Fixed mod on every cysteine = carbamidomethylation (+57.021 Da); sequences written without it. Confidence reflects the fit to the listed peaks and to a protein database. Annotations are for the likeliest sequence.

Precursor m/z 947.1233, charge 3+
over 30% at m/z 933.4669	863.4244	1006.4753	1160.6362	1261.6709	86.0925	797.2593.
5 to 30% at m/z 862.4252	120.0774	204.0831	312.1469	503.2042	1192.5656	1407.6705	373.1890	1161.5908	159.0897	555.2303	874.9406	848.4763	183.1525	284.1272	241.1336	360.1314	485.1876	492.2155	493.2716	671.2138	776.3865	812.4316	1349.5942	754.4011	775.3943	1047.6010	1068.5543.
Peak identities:
ion	m/z
y7	775.3943
y8	862.4252
y9	933.4669
y12	1261.6709
immonium W	159.0897
Peptide: ENCTLQFESAWVLTNIASGNSLQTR (60%); else something unlisted (40%)

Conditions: The sample was prepared from Homo sapiens. Digest: trypsin. MS instrument: TripleTOF 5600.